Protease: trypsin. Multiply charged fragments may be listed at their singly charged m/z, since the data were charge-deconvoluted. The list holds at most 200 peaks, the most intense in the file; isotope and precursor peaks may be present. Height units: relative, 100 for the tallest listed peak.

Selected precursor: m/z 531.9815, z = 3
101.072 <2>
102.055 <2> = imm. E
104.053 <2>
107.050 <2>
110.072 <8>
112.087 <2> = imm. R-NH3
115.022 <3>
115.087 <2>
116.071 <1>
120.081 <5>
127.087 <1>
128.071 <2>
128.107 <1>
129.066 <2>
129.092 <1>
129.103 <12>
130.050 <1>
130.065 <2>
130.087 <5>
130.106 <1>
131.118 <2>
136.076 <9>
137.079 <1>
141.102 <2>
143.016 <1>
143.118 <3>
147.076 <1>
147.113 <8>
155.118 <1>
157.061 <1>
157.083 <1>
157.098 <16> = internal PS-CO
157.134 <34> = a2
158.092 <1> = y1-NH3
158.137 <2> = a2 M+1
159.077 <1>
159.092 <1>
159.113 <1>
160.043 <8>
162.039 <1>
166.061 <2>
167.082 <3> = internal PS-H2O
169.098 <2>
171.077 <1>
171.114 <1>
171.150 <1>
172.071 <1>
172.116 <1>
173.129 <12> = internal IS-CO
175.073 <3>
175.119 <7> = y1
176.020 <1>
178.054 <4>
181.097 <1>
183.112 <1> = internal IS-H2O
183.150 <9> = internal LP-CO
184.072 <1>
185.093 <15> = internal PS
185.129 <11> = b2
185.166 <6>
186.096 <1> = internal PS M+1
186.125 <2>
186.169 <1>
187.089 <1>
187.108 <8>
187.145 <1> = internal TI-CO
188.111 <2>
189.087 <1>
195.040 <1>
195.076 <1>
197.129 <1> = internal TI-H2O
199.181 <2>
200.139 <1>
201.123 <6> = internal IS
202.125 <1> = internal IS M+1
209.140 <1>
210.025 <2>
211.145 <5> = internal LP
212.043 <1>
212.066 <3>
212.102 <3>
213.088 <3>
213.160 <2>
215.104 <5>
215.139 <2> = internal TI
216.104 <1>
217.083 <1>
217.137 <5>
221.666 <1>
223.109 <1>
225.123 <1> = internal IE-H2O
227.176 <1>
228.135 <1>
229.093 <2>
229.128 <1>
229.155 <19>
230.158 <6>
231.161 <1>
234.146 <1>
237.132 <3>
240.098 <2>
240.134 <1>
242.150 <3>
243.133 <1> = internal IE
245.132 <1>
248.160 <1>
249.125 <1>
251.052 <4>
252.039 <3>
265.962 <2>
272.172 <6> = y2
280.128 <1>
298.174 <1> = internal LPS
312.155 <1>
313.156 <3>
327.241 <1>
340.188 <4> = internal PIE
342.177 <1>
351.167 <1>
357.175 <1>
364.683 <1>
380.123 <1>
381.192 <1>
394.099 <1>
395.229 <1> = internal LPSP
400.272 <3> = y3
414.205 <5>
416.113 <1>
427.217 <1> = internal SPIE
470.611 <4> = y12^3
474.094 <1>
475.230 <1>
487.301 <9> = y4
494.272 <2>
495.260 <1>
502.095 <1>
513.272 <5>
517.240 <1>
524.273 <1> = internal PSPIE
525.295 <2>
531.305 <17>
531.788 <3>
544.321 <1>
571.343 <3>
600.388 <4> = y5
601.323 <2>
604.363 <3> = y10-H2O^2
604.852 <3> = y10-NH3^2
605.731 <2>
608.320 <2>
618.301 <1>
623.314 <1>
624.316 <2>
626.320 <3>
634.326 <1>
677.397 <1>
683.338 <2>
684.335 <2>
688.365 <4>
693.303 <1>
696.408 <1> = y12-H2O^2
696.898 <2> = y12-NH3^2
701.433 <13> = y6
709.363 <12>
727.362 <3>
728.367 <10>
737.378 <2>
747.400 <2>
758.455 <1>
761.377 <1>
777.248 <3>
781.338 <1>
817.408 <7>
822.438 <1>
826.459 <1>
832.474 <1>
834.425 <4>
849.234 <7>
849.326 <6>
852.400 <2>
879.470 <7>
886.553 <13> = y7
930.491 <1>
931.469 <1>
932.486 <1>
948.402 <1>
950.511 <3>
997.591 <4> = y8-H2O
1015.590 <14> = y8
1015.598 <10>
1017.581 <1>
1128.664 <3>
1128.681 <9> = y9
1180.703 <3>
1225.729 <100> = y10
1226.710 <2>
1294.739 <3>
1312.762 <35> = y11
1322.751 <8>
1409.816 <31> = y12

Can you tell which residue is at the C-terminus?
Arginine, symbol R.

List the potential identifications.
ALPSPIEK[Carbamidomethyl]TISKPR
Chance of being right: 90%